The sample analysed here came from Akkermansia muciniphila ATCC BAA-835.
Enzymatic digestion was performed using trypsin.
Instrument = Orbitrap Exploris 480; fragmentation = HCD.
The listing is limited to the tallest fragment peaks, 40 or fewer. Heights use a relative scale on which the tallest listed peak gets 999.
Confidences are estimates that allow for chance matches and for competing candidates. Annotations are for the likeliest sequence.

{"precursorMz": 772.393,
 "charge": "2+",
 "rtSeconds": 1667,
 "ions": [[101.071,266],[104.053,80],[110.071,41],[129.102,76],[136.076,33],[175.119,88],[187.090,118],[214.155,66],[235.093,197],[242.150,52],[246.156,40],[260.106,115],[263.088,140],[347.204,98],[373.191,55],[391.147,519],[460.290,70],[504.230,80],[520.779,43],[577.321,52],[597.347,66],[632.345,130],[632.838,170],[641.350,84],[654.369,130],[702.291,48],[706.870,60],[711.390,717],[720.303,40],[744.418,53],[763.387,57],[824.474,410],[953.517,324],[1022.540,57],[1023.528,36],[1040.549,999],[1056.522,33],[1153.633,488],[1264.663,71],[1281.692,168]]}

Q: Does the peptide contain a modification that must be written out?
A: No modifications to list.

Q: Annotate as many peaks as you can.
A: [(175.119, "y1 +R"), (246.156, "y2 +A"), (347.204, "y3 +T"), (460.290, "y4 +L"), (597.347, "y5 +H"), (654.369, "y6 +G"), (711.390, "y7 +G"), (824.474, "y8 +I"), (953.517, "y9 +E"), (1040.549, "y10 +S"), (520.779, "y10 2+"), (1153.633, "y11 +L"), (577.321, "y11 2+"), (1281.692, "y12 +Q"), (641.350, "y12 2+"), (706.870, "y13 2+ +M"), (263.088, "b2 +MM"), (391.147, "b3 +Q"), (504.230, "b4 +L"), (720.303, "b6 +SE"), (1022.540, "y10-H2O"), (1023.528, "y10-NH3"), (1264.663, "y12-NH3"), (632.345, "y12-H2O 2+"), (632.838, "y12-NH3 2+"), (702.291, "b6-H2O"), (235.093, "a2"), (763.387, "precursor-H2O 2+"), (214.155, "int(QL-CO)"), (242.150, "int(QL)"), (260.106, "int(MQ)"), (373.191, "int(MQL)"), (101.071, "imm(Q)"), (104.053, "imm(M)"), (110.071, "imm(H)")]

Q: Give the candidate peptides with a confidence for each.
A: MMQLSEIGGHLTAR - confident

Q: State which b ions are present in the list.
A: b2, b3, b4 and b6.

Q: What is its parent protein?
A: Aminotransferase class I and II (Amuc_1487, B2UL36), residues 1 to 14.

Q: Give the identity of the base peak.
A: m/z 1040.549 = y10; the last 10 residues (SEIGGHLTAR), charge 1+.